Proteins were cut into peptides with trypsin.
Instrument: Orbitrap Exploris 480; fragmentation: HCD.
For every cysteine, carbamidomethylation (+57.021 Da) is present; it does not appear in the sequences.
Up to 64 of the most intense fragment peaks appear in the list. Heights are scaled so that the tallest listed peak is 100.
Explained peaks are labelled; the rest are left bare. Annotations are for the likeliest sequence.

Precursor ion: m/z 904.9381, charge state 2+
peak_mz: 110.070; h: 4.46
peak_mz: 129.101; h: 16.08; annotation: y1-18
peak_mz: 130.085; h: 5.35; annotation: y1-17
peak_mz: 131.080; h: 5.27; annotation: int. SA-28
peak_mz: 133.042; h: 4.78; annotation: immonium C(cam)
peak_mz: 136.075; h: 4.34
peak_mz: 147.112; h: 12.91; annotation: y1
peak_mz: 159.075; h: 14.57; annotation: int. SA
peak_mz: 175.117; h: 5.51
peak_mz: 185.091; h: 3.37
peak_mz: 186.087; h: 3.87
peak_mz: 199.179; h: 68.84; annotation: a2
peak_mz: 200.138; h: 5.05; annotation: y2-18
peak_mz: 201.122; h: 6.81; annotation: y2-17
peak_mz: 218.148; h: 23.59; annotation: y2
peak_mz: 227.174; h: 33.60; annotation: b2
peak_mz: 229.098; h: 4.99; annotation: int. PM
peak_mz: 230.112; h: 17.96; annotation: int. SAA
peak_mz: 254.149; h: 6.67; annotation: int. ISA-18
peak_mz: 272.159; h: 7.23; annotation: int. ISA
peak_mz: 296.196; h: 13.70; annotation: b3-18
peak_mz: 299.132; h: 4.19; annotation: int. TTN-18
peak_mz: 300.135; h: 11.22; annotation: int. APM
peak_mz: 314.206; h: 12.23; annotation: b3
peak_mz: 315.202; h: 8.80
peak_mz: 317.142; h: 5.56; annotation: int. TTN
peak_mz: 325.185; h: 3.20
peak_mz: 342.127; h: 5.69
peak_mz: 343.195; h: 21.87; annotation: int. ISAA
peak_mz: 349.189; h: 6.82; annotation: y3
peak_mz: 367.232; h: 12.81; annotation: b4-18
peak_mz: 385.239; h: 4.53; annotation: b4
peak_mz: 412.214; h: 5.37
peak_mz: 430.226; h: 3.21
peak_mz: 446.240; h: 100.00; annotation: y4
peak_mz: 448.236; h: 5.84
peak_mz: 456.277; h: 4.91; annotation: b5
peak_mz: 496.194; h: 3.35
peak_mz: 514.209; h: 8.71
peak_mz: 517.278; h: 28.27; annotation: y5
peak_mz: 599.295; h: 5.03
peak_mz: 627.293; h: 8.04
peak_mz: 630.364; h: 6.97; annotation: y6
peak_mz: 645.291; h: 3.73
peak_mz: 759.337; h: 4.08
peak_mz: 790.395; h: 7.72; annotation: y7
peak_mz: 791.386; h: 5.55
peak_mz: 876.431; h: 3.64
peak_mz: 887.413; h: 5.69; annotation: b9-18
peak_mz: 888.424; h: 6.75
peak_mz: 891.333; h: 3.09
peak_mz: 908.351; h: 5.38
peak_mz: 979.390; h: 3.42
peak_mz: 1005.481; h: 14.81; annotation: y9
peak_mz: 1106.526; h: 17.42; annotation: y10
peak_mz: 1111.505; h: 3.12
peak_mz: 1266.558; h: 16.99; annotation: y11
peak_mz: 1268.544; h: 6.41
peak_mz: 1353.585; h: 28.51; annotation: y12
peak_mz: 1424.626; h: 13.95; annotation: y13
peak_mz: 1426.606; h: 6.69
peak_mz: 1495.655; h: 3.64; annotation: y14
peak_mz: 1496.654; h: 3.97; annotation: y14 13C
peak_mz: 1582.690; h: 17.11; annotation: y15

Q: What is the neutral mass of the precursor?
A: 1807.862 Da, which is the difference m/z − 1.00728 multiplied by 2.

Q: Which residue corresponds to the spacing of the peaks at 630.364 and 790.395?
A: The spacing of 160.031 matches cysteine (C) with carbamidomethylation, whose residue mass is 160.031.

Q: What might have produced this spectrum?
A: IISAASCTTNCLAPMAK 99%

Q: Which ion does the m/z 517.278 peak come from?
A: m/z 517.278 = y5; the last 5 residues (APMAK), charge 1+.

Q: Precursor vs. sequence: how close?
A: Using the theoretical m/z of 904.9388, one obtains an error of -0.8 ppm.

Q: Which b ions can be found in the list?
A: b2, b3, b4 and b5.